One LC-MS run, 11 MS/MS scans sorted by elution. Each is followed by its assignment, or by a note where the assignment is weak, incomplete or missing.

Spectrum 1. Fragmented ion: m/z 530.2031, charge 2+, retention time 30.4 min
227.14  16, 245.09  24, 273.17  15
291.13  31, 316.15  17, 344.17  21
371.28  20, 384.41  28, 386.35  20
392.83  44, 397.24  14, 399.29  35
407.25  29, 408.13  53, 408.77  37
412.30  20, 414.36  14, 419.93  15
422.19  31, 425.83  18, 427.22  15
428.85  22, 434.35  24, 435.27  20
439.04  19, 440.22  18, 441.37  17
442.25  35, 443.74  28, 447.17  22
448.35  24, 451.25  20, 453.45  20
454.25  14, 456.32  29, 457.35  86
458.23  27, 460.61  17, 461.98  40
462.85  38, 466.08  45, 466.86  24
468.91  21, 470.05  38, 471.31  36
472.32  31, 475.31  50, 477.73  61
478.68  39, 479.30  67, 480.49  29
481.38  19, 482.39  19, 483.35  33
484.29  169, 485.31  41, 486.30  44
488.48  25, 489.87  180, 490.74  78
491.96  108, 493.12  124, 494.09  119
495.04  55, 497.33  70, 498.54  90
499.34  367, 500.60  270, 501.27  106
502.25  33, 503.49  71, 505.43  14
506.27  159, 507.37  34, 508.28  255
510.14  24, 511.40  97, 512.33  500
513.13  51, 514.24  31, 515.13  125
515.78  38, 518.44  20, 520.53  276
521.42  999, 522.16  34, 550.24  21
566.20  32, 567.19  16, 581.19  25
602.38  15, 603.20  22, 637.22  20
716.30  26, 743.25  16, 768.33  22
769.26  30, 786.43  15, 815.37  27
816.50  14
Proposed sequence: unidentified

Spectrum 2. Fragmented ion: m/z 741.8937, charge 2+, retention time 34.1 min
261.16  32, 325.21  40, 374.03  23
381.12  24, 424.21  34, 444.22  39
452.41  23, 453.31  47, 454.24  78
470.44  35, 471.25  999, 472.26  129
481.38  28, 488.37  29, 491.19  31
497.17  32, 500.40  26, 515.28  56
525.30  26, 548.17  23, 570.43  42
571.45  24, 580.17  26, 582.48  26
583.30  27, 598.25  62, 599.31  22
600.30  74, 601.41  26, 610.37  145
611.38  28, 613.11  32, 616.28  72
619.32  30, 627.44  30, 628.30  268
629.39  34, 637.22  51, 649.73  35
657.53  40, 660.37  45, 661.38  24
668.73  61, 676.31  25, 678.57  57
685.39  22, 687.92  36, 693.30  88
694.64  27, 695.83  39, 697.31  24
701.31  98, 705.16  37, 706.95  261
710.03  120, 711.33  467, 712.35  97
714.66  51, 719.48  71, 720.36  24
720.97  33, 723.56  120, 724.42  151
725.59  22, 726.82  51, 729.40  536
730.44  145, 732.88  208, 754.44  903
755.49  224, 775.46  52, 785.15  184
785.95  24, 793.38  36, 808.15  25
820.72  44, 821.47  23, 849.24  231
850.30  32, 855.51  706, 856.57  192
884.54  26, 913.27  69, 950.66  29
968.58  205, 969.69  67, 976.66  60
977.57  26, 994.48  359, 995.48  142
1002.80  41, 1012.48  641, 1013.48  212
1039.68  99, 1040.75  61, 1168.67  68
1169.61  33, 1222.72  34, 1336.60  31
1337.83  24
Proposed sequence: GAGEEALTPSVPINK
Chance of being right: 0.99
Competing matches: -
Peak labels: 471.25 [y4] | 754.44 [y7] | 855.51 [y8] | 1012.48 [b11] | 729.40 [b8] | 711.33 [b8-18] | 994.48 [b11-18] | 628.30 [b7] | 755.49 [y7 M+1] | 1013.48 [b11 M+1] | 732.88 [precursor-18^2+] | 968.58 [y9] | 856.57 [y8 M+1] | 610.37 [b7-18] | 730.44 [b8 M+1] | 995.48 [b11-18 M+1] | 472.26 [y4 M+1] | 1039.68 [y10] | 701.31 [a8] | 712.35 [b8-18 M+1] | 454.24 [y4-17] | 600.30 [a7] | 1168.67 [y11] | 969.69 [y9 M+1] | 1040.75 [y10 M+1] | 515.28 [b6] | 453.31 [y4-18] | 570.43 [y5] | 657.53 [y6] | 444.22 [b5] | 1222.72 [b13] | 629.39 [b7 M+1] | 1169.61 [y11 M+1] | 497.17 [b6-18] | 261.16 [y2] | 950.66 [y9-18] | 611.38 [b7-18 M+1]

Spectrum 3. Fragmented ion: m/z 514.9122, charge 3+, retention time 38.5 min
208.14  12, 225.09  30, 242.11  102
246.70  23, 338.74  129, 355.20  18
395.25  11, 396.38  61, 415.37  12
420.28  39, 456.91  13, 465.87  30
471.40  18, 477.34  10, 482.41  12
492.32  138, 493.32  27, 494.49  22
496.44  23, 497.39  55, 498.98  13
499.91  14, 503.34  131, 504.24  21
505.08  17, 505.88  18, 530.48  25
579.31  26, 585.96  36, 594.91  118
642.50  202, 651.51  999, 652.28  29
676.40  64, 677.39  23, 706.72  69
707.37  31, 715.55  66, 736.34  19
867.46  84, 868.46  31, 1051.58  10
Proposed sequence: LQLEETMPSPYGR with a sodium ion in place of a proton (+21.982 Da); the site is not settled
Chance of being right: 0.90
Competing matches: -
Peak labels: 651.51 [y11^2+] | 642.50 [y11-18^2+] | 492.32 [y4] | 338.74 [y6^2+] | 594.91 [y10^2+] | 242.11 [b2] | 867.46 [b7] | 715.55 [y12^2+] | 676.40 [y6] | 585.96 [y10-18^2+] | 868.46 [b7 M+1] | 225.09 [b2-17] | 493.32 [y4 M+1] | 579.31 [y5] | 530.48 [y9^2+] | 246.70 [y4^2+] | 677.39 [y6 M+1] | 395.25 [y3] | 1051.58 [b9]

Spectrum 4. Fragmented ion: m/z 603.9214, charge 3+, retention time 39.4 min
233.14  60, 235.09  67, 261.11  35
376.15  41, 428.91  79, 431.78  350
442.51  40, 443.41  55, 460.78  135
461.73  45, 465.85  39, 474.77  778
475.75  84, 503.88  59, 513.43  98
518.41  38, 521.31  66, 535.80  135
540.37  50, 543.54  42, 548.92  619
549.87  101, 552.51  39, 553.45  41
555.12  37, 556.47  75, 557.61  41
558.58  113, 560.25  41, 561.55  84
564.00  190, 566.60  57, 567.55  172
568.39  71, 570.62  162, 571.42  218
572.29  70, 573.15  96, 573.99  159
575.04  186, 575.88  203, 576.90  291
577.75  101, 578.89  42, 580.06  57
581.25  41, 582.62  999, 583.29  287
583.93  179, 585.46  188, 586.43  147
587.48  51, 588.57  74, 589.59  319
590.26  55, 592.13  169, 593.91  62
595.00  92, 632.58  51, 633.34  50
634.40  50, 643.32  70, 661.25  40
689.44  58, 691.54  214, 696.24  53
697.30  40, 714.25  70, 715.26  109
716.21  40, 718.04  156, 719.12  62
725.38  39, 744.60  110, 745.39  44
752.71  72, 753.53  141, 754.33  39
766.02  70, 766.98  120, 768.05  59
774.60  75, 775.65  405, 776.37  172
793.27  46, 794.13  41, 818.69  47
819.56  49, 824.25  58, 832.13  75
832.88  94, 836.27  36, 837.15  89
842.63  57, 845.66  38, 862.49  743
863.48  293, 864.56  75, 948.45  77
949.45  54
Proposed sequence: M[Oxidation]LDGLDPHPMLPNYK, carrying an iron(III) ion in place of three protons (+52.911 Da) at an undetermined site
Chance of being right: 0.90
Competing matches: -
Peak labels: 474.77 [b8^2+] | 862.49 [y7] | 548.92 [y9^2+] | 775.65 [y13^2+] | 431.78 [y7^2+] | 863.48 [y7 M+1] | 718.04 [y12^2+] | 948.45 [b8] | 714.25 [b6] | 521.31 [y4] | 233.14 [a2] | 949.45 [b8 M+1] | 634.40 [y5] | 376.15 [b3]

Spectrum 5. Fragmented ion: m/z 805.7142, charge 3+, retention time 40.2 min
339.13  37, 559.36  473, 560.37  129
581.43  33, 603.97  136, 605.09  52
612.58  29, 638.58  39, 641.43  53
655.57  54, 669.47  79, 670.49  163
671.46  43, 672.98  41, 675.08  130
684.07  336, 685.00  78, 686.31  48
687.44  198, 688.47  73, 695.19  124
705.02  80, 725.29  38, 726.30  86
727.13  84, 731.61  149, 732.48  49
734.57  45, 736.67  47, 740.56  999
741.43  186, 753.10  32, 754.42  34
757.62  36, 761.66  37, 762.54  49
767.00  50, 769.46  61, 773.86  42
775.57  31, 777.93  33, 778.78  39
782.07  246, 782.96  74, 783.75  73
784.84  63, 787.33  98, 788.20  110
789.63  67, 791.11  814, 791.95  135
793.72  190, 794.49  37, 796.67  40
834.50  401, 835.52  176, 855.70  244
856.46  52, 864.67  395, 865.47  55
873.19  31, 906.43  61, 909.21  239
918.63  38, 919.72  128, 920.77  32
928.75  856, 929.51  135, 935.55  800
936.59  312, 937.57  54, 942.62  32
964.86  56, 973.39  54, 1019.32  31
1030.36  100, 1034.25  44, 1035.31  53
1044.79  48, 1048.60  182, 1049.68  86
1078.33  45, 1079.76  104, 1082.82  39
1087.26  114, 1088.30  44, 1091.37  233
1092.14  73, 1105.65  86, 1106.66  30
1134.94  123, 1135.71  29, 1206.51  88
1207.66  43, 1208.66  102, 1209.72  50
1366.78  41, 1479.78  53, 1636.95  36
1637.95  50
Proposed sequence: IKHFDGEDYTC[Carbamidomethyl]ITFQPDLSK via the M+1 peak
Chance of being right: 0.90
Competing matches: -
Peak labels: 740.56 [b12^2+] | 928.75 [b15^2+] | 791.11 [b13^2+] | 935.55 [y8] | 559.36 [y5] | 834.50 [y7] | 864.67 [b14^2+] | 684.07 [b11^2+] | 936.59 [y8 M+1] | 782.07 [b13-18^2+] | 855.70 [b14-18^2+] | 1091.37 [b18^2+] | 687.44 [y6] | 1048.60 [y9] | 835.52 [y7 M+1] | 670.49 [y6-17 or a6] | 731.61 [b12-18^2+] | 603.97 [b10^2+] | 675.08 [b11-18^2+] | 560.37 [y5 M+1] | 919.72 [b15-18^2+] | 1134.94 [b19^2+] | 1087.26 [y18^2+] | 1208.66 [y10] | 1206.51 [b10] | 1105.65 [b9] | 1049.68 [y9 M+1] | 669.47 [y6-18] | 688.47 [y6 M+1] | 655.57 [y11^2+] | 1479.78 [b12] | 641.43 [b5] | 1209.72 [y10 M+1] | 1207.66 [b10 M+1] | 942.62 [b8] | 1106.66 [b9 M+1]

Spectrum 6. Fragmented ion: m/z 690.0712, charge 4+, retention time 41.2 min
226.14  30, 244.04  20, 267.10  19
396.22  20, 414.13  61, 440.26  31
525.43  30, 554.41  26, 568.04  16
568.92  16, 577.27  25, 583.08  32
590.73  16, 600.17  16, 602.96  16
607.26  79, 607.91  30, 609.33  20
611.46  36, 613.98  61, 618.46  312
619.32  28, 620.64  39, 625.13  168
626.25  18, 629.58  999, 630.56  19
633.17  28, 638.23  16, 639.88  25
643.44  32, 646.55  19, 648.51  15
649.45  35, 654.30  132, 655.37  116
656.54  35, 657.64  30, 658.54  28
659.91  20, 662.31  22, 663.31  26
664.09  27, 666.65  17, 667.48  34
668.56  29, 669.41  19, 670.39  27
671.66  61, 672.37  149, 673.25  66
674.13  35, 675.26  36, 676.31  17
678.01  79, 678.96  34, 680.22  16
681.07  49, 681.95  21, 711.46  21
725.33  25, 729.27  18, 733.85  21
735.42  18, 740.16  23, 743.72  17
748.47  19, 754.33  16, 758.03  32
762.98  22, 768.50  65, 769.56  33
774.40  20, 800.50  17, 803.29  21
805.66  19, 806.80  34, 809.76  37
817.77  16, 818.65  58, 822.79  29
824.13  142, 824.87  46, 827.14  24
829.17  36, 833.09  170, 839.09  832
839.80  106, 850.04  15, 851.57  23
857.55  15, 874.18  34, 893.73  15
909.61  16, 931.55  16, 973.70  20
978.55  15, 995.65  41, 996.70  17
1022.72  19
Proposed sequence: GSVPLSSSPPATHFPDETEITNPVPK + an iron(III) ion in place of three protons (+52.911 Da) (site open)
Chance of being right: 0.90
Competing matches: -
Peak labels: 839.09 [y14^2+] | 833.09 [y23-18^3+ or y23-17^3+] | 768.50 [y7] | 769.56 [y7 M+1] | 440.26 [y4] | 554.41 [y5]

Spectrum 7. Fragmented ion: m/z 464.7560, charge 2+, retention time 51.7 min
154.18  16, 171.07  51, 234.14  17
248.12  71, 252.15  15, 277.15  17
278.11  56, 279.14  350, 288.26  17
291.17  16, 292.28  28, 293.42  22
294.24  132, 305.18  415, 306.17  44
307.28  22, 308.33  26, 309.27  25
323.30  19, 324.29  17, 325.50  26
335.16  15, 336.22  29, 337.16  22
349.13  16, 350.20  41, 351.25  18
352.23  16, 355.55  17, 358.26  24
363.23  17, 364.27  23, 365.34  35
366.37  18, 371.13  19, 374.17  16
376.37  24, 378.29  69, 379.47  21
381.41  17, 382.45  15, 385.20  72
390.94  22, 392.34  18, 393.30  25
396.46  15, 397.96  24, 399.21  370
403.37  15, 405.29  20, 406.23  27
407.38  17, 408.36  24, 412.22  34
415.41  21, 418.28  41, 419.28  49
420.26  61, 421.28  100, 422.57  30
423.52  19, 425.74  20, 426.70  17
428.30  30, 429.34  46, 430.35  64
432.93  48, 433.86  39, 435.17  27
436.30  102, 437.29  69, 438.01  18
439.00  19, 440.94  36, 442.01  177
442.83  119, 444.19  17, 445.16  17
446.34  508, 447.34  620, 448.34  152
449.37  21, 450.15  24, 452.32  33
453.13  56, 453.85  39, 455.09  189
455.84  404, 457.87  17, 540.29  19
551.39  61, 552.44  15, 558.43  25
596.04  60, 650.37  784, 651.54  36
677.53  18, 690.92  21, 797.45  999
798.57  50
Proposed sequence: NHIWVFI
Chance of being right: 0.90
Competing matches: -
Peak labels: 797.45 [b6] | 650.37 [b5] | 455.84 [precursor-18^2+] | 399.21 [b6^2+] | 279.14 [y2] | 378.29 [y3] | 551.39 [b4] | 798.57 [b6 M+1] | 651.54 [b5 M+1] | 365.34 [b3] | 379.47 [y3 M+1] | 552.44 [b4 M+1]

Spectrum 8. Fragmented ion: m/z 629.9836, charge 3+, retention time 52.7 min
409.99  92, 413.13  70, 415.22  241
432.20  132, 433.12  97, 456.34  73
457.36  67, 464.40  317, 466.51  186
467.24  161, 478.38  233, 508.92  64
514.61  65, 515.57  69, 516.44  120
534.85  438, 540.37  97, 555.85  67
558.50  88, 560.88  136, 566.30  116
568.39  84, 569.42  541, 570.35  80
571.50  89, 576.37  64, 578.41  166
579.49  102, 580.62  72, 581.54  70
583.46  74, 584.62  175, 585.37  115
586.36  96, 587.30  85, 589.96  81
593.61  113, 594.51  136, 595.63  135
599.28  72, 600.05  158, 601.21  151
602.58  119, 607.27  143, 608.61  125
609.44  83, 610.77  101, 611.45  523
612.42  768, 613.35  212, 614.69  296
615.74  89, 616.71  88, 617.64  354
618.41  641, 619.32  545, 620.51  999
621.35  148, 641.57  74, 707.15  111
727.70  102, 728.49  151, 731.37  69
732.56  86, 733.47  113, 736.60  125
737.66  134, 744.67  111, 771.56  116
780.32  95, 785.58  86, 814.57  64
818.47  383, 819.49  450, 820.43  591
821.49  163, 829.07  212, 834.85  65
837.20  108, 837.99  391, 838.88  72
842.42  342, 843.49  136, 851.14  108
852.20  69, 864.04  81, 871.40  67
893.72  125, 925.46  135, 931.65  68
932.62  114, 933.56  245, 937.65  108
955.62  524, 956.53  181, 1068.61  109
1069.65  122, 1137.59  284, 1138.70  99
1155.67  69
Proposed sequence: VSIDPESNIISIWN[Deamidated]N[Deamidated]GK
Chance of being right: 0.75
Competing matches: -
Peak labels: 620.51 [y5] | 820.43 [y7] | 569.42 [b11-18^2+] | 955.62 [b9] | 534.85 [b10^2+] | 842.42 [b8] | 933.56 [y8] | 415.22 [b4] | 478.38 [b9^2+] | 956.53 [b9 M+1] | 578.41 [b11^2+] | 821.49 [y7 M+1] | 467.24 [y8^2+] | 621.35 [y5 M+1] | 843.49 [b8 M+1] | 737.66 [y13^2+] | 733.47 [y6] | 1068.61 [b10] | 785.58 [b14^2+] | 1155.67 [b11] | 871.40 [b16^2+]

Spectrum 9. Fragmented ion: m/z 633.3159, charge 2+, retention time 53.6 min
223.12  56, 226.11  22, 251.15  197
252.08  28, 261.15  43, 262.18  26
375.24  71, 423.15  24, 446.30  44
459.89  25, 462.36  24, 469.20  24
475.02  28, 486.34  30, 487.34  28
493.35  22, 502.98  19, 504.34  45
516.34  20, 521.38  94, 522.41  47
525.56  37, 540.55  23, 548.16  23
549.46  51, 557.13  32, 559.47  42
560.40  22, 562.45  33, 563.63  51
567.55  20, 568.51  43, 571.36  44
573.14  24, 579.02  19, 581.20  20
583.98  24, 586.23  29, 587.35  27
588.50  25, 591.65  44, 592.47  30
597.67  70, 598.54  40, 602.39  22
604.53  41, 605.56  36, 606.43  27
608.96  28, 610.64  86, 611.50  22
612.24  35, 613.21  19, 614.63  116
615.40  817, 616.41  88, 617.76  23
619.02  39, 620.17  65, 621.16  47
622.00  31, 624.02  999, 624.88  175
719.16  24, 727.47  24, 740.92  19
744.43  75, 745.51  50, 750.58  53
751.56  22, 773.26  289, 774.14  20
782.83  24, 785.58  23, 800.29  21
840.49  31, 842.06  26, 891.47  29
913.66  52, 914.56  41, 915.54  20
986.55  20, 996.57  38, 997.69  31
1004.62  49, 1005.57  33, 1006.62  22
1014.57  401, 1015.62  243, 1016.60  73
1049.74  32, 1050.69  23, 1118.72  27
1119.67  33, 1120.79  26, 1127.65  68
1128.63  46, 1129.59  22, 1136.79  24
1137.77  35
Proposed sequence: HLTYNDFINK via the M+1 peak
Chance of being right: 0.45
Competing matches: HLTYNDFIN[Deamidated]K, 0.45
Peak labels under the best match: 624.02 [precursor-18^2+] | 1014.57 [y8] | 1015.62 [y8 M+1] | 251.15 [b2] | 521.38 [y4] | 744.43 [b6] | 1127.65 [y9] | 1004.62 [b8] | 1128.63 [y9 M+1] | 504.34 [y4-17] | 261.15 [y2] | 996.57 [y8-18] | 1005.57 [b8 M+1] | 891.47 [b7] | 727.47 [b6-17] | 986.55 [b8-18]

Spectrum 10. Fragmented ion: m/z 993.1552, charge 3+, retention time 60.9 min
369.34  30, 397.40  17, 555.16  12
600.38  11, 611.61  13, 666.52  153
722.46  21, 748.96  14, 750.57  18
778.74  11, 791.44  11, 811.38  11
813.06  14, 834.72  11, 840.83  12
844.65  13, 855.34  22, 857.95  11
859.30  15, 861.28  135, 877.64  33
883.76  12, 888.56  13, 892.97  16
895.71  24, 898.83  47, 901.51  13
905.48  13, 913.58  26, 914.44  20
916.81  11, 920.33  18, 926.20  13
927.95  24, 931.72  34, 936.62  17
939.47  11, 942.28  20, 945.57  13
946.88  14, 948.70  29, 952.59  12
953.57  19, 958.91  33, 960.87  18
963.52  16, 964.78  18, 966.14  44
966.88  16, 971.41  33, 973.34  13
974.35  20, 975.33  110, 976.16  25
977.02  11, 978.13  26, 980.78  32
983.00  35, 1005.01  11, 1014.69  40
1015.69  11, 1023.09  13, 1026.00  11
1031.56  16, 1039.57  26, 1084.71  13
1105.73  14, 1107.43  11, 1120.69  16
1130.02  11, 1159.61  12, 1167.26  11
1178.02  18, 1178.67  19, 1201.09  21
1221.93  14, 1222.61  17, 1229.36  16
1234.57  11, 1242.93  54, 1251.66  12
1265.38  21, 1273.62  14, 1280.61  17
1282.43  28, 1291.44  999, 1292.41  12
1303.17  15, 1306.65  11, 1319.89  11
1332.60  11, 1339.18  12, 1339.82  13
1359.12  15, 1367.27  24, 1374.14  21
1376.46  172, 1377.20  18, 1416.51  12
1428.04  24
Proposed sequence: unknown

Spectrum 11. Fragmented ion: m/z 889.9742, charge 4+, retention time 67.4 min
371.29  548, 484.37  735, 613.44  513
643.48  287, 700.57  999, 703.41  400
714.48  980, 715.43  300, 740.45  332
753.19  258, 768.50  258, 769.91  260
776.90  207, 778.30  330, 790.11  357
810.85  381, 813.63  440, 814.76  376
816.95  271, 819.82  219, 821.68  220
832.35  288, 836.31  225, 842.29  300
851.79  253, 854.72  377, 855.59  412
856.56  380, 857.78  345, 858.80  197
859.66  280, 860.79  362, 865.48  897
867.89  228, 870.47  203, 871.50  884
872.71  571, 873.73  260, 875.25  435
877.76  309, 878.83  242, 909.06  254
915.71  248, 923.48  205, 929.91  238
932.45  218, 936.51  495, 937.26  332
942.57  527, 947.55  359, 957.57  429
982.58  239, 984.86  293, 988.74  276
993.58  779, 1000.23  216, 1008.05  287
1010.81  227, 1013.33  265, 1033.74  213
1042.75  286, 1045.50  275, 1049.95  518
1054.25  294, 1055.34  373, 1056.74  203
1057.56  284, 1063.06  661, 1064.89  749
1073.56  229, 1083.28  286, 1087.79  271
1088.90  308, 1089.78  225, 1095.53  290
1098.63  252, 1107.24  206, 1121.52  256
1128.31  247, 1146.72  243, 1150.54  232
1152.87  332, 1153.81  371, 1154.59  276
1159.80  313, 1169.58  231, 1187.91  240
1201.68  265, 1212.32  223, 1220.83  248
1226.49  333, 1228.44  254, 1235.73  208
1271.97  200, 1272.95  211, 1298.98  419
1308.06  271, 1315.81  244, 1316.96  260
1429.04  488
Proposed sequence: GTIEELAPN[Deamidated]QYVISGEVAILNSTTIEISELPVR
Chance of being right: 0.40
Competing matches: GTIEELAPNQ[Deamidated]YVISGEVAILNSTTIEISELPVR, 0.40
Peak labels under the best match: 700.57 [y6] | 714.48 [b7] | 993.58 [b19^2+] | 1064.89 [y20^2+] | 484.37 [y4] | 371.29 [y3] | 942.57 [y8] | 613.44 [y5] | 813.63 [y7] | 715.43 [b7 M+1] | 643.48 [b6] | 1121.52 [y21^2+] | 1107.24 [b21^2+]

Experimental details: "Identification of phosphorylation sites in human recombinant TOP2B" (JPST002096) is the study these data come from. Taxon: Homo sapiens. In vitro kinase assay, SDS-PAGE, TOP2B band excised; in-gel reduction (TCEP), alkylation (iodoacetamide), trypsin digestion; nano C18 LC, 60 min gradient; LTQ-Orbitrap Velos Pro, positive mode, top-10 data-dependent CID; Mascot phosphosite search. Recorded for this sample: strain: HEK293 (protein source); material: recombinant deubiquitinated TOP2B protein, gel band; method: nano C18 LC-MS/MS, LTQ-Orbitrap Velos Pro, CID top-10. The enzyme used for digestion was trypsin. For these spectra the fragmentation method was CID. Fragment tolerance: 0.5 m/z.